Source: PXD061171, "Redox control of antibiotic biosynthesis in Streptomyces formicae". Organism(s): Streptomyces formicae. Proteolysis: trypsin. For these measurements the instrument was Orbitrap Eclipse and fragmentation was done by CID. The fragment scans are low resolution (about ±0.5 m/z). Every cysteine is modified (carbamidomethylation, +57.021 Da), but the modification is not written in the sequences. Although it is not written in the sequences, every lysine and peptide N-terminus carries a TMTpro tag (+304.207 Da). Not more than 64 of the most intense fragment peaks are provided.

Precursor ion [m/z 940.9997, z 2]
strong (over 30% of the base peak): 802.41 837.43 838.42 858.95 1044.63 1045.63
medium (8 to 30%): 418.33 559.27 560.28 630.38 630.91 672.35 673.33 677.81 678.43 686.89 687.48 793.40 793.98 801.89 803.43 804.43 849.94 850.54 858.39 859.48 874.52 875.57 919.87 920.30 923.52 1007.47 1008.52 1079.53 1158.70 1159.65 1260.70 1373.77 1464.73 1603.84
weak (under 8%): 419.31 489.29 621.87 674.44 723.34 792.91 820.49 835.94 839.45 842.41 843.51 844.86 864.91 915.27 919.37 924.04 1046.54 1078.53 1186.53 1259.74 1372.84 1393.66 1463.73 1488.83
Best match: IAANEAGINTLDDLF (confident)
Monoisotopic mass: 1879.9852 Da | Intensity explained: 23% | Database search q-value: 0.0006 | Protein: Large ribosomal subunit protein uL10 (rplJ, A0A291QDV6) | Organism: Streptomyces formicae
Matched peaks: 723.34 = y6; 837.43 = y7; 1007.47 = y9; 1078.53 = y10; 1463.73 = y14; 418.33 = b1; 489.29 = b2; 674.44 = b4; 874.52 = b6; 1044.63 = b8; 1158.70 = b9; 1259.74 = b10; 1372.84 = b11; 820.49 = y7-NH3; 419.31 = b1 iso1